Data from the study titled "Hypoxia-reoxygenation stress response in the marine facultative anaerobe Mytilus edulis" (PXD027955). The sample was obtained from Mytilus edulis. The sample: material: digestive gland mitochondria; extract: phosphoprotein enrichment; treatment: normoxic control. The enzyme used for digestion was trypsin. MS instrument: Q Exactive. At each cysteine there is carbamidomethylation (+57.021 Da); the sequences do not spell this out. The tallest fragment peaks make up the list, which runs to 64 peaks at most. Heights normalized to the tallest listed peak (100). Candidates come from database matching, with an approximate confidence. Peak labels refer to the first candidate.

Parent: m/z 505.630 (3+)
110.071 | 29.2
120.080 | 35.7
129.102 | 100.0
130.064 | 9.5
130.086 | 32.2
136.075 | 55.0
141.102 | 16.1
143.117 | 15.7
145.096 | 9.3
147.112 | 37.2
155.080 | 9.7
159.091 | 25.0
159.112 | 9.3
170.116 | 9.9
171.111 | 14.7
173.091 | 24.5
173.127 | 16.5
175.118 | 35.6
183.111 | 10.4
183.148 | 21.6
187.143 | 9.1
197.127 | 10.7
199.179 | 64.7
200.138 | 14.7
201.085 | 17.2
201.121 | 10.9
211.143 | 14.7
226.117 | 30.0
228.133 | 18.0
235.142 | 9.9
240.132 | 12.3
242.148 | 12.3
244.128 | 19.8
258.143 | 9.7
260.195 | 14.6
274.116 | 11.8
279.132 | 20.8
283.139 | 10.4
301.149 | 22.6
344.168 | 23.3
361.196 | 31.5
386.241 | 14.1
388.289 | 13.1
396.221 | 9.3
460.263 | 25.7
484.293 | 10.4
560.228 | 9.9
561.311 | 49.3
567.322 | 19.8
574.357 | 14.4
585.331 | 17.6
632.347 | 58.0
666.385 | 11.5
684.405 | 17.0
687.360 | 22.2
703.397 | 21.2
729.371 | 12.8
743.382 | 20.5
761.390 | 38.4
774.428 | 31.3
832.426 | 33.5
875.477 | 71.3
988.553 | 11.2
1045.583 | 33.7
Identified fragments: 129.102 is y1-H2O, 130.086 is y1-NH3, 147.112 is y1, 199.179 is a2, 226.117 is internal GSV-H2O, 240.132 is internal IGS-H2O, 244.128 is internal GSV, 258.143 is internal IGS, 260.195 is y2, 301.149 is internal GSVG, 388.289 is y3, 574.357 is y5, 703.397 is y6, 774.428 is y7, 875.477 is y8, 988.553 is y9, 1045.583 is y10
Assignment: IIGSVGITAEADKIK
ID confidence: 99%
Molecular formula: C67H119N17O22
Calculated mass: 1513.8716 Da
Bond coverage: 9 of 14
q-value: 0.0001
Protein: Large ribosomal subunit protein P2 (MEDL_43141, A0A8S3T991)
Protein positions: 383-397
Protein's organism: Mytilus edulis
Residues whose order the peaks leave open: I1-V5, A11-D12